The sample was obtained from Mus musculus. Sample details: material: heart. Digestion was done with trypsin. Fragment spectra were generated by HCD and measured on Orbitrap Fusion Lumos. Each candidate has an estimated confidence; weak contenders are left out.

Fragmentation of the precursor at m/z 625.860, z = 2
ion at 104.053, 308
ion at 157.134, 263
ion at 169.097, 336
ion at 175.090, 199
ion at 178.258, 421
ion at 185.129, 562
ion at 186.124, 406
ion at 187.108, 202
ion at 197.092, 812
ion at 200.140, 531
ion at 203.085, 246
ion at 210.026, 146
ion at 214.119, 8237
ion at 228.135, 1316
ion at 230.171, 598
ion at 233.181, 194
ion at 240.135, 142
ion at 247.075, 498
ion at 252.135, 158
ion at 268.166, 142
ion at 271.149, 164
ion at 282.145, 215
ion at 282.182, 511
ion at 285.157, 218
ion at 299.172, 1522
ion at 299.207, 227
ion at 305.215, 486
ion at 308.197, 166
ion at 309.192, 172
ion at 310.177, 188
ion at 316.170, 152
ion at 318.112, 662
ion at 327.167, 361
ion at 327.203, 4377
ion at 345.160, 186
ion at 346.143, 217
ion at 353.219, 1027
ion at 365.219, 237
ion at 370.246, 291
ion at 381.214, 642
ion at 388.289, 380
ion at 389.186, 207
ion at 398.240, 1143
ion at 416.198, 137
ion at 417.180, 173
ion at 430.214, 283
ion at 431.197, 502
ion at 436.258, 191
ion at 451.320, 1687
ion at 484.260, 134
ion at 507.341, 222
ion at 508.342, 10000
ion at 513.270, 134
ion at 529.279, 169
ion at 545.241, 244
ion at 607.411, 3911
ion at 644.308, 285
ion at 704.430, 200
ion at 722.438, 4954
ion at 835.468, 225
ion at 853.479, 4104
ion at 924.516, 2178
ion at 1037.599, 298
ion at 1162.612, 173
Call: VNLAMDVGK[+304.2071] (0.99)
Molecular formula: C48[13C]7H96N12[15N]2O16S
Calculated mass: 1249.7025 Da
Backbone bonds with an ion: 7 of 8
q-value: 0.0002
Organism: Mus musculus
Neutral mass: 1249.705 Da
Residues whose order the peaks leave open: V1-N2
Peak assignments: imm(M) at 104.053; int LA-CO at 157.134; int AM-CO at 175.090; int LA at 185.129; a2 at 186.124; b2-NH3 at 197.092; int NL-CO at 200.140; int AM at 203.085; b2 at 214.119; int NL at 228.135; int MD at 247.075; int NLA at 299.172; a3 at 299.207; whole tag at 305.215; b3-H2O at 309.192; b3-NH3 at 310.177; int LAM at 316.170; int AMD at 318.112; b3 at 327.203; int MDV at 346.143; a4 at 370.246; b4-NH3 at 381.214; b4 at 398.240; int AMDV at 417.180; int NLAM at 430.214; int LAMD at 431.197; y1 at 451.320; y2 at 508.342; b5 at 529.279; y3 at 607.411; b6 at 644.308; y4-H2O at 704.430; y4 at 722.438; y5-H2O at 835.468; y5 at 853.479; y6 at 924.516; y7 at 1037.599